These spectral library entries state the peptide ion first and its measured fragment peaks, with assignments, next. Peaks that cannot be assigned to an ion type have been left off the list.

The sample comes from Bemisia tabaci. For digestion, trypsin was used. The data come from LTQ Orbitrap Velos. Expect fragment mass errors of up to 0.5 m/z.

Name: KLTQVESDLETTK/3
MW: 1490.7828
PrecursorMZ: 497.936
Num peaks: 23
285.84 16 b5++
350.54 43 b6++
393.95 15 b7++
397.54 57 y7++
442.43 18 b8-H2O++
451.43 27 b8++
461.92 24 y8++
471.38 59 b4
472.39 10 b4 isotope
478.32 58 y4
508.08 10 b9++
511.37 8 y9++
570.29 70 b5
571.32 14 b5 isotope
572.51 19 b10++
575.41 8 y10++
591.32 42 y5
625.93 9 y11++
699.41 44 b6
706.43 29 y6
793.30 100 y7
794.34 23 y7 isotope
922.31 19 y8
Est. probability: 99%

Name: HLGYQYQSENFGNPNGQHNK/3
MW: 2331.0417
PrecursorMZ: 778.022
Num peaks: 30
251.24 8 b2
398.13 16 y3
556.77 7 y10++
583.25 10 y5
599.33 12 b5
600.39 6 b5 isotope
613.89 9 y11++
684.45 23 b11++
704.19 14 b12-H2O++ or b12-NH3++
721.95 8 y13++
794.35 34 y7
795.35 11 y7 isotope
867.27 6 y15++
890.29 13 b7
891.36 13 y8-NH3
892.50 5 y8-NH3 isotope
908.32 11 y8
948.27 5 y9-NH3
965.29 18 y9
966.36 8 y9 isotope
1032.58 9 y18-H2O++
1041.46 100 y18++
1093.97 10 b19++
1098.02 25 y19++
1106.42 9 b9
1107.34 5 b9 isotope
1220.33 8 b10
1221.34 5 b10 isotope
1538.43 8 b13
1539.44 6 b13 isotope
Est. probability: 99%